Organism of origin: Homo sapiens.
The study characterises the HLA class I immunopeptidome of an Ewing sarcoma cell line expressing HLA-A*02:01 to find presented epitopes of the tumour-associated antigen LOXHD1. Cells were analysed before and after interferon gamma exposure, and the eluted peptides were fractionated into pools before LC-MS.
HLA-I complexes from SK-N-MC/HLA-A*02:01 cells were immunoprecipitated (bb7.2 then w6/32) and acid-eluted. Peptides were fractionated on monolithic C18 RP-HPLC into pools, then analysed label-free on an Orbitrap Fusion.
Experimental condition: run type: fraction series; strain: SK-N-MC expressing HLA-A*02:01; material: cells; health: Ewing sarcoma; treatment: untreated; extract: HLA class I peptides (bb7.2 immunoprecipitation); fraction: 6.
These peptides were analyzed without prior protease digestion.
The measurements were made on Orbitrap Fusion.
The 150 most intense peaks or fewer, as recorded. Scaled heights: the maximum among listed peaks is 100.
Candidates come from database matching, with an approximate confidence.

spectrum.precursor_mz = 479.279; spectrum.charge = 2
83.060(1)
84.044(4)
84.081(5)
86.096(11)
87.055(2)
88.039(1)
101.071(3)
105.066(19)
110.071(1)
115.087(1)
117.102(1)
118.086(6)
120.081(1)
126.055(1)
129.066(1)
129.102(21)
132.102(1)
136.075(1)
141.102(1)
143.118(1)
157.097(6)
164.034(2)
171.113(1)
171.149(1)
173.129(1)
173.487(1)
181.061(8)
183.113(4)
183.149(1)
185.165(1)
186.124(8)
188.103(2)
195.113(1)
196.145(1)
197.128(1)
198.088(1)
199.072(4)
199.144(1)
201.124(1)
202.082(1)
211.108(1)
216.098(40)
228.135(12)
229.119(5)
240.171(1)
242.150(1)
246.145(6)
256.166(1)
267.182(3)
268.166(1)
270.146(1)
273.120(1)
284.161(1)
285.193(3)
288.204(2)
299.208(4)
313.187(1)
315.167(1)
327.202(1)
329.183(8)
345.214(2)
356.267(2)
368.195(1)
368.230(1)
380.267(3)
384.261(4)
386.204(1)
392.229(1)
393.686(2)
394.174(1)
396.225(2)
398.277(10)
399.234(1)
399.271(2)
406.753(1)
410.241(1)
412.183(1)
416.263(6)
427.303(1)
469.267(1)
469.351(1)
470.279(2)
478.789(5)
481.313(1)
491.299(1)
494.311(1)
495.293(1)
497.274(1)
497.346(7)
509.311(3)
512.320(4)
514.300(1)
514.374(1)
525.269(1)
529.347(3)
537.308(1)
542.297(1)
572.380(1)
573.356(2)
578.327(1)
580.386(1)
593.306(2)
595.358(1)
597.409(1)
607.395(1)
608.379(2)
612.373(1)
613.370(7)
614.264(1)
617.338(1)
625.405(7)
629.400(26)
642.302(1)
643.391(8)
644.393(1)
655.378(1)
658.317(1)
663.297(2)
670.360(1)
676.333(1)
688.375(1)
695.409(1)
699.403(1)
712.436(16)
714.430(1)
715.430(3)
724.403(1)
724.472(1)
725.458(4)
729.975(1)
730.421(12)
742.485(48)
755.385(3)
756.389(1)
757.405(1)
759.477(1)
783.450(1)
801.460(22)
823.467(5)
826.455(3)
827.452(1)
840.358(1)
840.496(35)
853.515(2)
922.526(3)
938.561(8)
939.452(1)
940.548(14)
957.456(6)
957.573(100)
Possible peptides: {"GVASNIQRL": "99%"}
Bonds covered: 7 of 8
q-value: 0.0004
Peaks accounted for:
* 801.460 = y7
* 129.102 = a2
* 228.135 = b3
* 730.421 = y6
* 86.096 = imm. L/I
* 643.391 = y5
* 157.097 = b2
* 416.263 = y3
* 84.044 = imm. Q-NH3
* 512.320 = y4-NH3
* 101.071 = imm. Q
* 529.347 = y4
* 826.455 = b8
* 288.204 = y2
* 87.055 = imm. N
* 392.229 = y7-H2O²⁺
* 315.167 = b4
* 132.102 = y1
* 525.269 = b6-NH3
* 514.300 = a6
* 827.452 = b8+i
* 670.360 = b7
* 644.393 = y5+i
* 783.450 = y7-H2O
* 542.297 = b6
* 412.183 = b5-NH3
* 399.234 = y3-NH3